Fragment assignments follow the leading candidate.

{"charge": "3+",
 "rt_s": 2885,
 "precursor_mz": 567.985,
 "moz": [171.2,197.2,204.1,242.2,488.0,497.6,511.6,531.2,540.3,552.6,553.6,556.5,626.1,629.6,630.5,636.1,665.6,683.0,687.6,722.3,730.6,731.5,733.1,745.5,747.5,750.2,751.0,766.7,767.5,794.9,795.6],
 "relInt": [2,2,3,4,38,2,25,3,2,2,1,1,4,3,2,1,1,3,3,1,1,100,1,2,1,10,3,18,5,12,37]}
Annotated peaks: y2 +GK 204.1; y10++ 626.1; y12+++ +PI 488.0; y13++ +A 766.7; y13+++ 511.6; y14++ +G 794.9; b2 +LG 171.2; b3 +A 242.2; b13++ 750.2
Best match: LGAPIEQREYLIDGK
Posterior probability: 0.99
Elemental formula: C76H124N20O24; Calculated mass: 1700.9097 Da; Share of listed intensity explained: 40%; Backbone bonds with an ion: 5 of 14; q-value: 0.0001; Order taken from the database: P4-I5, E6-D13, G14-K15

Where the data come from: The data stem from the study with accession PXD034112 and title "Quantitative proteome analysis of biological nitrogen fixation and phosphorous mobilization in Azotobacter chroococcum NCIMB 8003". Recorded for this sample: organism: Azotobacter chroococcum; strain: NCIMB 8003; material: cells. Digestion enzyme: trypsin. The instrument in this experiment was Orbitrap Fusion; ions were fragmented by CID. The fragment scans are low resolution (about ±0.5 m/z).